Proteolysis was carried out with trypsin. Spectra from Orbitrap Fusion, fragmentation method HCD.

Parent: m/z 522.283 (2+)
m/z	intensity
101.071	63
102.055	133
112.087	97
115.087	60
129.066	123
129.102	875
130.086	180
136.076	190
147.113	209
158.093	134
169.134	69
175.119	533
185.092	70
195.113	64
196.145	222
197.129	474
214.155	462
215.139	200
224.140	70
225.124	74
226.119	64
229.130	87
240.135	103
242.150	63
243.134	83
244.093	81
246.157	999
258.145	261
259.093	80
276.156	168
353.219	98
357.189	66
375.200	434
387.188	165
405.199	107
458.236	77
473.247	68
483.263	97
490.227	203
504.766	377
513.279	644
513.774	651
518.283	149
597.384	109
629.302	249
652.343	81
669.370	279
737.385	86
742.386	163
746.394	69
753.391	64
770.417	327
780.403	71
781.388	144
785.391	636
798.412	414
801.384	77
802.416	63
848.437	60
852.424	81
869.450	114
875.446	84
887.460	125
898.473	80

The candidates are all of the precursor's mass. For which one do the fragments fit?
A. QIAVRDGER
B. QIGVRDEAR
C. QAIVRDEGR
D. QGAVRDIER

Option B, QIGVRDEAR. Ion matches (b and y): 4 for A, 9 for B, 2 for C and 2 for D.

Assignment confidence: firm, 99%
Annotation: 101.071 -> a(1); 102.055 -> imm. E; 112.087 -> imm. R-NH3; 158.093 -> y(1)-NH3; 175.119 -> y(1); 214.155 -> a(2); 224.140 -> b(2)-H2O; 225.124 -> b(2)-NH3; 229.130 -> y(2)-NH3; 242.150 -> b(2); 246.157 -> y(2); 357.189 -> y(3)-H2O; 375.200 -> y(3); 490.227 -> y(4); 513.279 -> prec-H2O^2+; 513.774 -> prec-NH3^2+; 629.302 -> y(5)-NH3; 652.343 -> b(6)-NH3; 669.370 -> b(6); 770.417 -> a(7); 780.403 -> b(7)-H2O; 781.388 -> b(7)-NH3; 785.391 -> y(7)-NH3; 798.412 -> b(7); 802.416 -> y(7); 852.424 -> b(8)-NH3; 869.450 -> b(8); 898.473 -> y(8)-NH3